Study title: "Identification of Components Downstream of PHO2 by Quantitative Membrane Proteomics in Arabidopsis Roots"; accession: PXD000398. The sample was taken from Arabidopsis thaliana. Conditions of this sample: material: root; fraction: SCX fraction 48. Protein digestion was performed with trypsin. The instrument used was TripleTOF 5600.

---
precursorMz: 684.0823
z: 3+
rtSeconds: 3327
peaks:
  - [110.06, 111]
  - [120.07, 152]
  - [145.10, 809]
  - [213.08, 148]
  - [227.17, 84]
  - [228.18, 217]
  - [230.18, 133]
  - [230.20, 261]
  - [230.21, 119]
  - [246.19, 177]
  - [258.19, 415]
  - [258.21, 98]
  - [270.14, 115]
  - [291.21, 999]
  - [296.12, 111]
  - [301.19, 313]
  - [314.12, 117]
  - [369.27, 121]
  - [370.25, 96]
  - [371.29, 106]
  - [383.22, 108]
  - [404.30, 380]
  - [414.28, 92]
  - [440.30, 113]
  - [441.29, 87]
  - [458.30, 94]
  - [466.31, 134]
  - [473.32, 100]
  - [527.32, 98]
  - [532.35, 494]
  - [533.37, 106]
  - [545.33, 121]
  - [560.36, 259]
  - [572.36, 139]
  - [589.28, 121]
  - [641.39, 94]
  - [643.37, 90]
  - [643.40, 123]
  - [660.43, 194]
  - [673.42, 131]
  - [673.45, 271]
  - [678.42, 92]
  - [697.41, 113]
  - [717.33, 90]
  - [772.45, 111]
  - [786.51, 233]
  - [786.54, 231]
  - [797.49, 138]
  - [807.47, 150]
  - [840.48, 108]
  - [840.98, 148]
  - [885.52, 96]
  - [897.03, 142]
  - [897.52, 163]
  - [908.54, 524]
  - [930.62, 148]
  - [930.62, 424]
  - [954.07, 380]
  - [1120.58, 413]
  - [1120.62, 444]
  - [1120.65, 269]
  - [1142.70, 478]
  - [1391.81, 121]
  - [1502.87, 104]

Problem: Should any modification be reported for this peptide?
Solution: Yes, this peptide has an iTRAQ 4-plex tag on the N-terminus, an iTRAQ 4-plex tag on K6 and an iTRAQ 4-plex tag on K15.

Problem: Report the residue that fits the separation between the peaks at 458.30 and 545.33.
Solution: gap=87.03; residue=serine (S); residue mass=87.03

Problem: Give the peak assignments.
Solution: 230.20 (a1) | 258.19 (b1) | 404.30 (y2) | 440.30 (b3-H2O) | 458.30 (b3) | 473.32 (int(SLK[+144.1021])) | 527.32 (b4-H2O) | 532.35 (y4) | 545.33 (b4) | 643.40 (y5-NH3) | 660.43 (y5) | 840.48 (y13(2+)) | 840.98 (y13(2+) M+1) | 897.03 (y14(2+)) | 908.54 (y7) | 930.62 (b6) | 1120.62 (y9) | 1142.70 (b8)

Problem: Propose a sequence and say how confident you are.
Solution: [+144.1021]-LLSSLK[+144.1021]PDTFQGAIK[+144.1021] (99%)

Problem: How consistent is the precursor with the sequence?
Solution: Theoretical m/z = 684.0806, thus error = +2.5 ppm.